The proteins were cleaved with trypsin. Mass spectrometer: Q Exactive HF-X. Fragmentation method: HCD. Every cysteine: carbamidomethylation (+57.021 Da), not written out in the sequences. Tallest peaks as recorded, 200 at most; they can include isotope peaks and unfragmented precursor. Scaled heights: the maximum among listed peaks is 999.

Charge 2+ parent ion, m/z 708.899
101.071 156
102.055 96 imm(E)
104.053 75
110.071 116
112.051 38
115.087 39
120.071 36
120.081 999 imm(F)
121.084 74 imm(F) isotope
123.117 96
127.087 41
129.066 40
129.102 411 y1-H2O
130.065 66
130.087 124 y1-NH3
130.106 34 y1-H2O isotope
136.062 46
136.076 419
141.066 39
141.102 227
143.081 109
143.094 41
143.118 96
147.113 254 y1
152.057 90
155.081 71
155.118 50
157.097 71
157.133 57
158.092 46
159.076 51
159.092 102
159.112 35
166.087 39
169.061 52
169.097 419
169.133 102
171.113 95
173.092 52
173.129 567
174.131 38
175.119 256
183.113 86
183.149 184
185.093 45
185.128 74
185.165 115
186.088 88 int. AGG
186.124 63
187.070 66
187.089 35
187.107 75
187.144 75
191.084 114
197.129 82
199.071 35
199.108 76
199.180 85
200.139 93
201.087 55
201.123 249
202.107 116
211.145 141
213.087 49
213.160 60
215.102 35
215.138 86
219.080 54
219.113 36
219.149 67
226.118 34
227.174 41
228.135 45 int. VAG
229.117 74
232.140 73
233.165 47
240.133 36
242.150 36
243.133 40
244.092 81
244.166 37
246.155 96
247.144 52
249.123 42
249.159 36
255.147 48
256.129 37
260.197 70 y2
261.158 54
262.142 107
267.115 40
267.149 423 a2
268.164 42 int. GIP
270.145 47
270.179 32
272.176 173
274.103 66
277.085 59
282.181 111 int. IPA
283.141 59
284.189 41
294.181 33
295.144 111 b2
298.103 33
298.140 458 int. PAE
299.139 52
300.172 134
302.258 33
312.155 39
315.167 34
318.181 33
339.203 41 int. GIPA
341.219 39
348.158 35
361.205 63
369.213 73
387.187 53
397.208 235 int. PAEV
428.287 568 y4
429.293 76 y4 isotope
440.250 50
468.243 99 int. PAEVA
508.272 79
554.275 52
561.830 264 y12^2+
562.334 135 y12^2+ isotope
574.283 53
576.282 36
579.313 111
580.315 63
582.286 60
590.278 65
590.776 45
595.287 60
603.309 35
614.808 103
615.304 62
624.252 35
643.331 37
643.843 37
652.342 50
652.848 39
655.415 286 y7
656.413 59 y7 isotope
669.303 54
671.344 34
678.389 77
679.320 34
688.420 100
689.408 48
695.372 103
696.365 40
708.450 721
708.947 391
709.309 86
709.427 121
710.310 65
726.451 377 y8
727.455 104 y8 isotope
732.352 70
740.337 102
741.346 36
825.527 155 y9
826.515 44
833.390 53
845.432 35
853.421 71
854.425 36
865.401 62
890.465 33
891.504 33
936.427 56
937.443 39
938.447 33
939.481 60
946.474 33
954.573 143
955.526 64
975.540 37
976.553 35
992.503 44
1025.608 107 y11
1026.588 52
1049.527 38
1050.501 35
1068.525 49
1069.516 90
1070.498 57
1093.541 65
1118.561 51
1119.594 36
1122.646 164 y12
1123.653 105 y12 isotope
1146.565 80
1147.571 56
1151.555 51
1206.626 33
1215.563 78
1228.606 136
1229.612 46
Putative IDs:
1. FFPAEVAGGIPALK 99%
Modifications: none | Formula: C69H105N15O17 | Intensity explained: 32% | Backbone bonds with an ion: 8 of 13 | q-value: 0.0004 | Neutral mass: 1415.783 Da
Probably co-isolated: SMQDTLADMFTR/2 at m/z 708.32, with y1 at 175.119, b2 at 219.080, y4 at 554.275, y5 at 669.303, y6 at 740.337, y7 at 853.421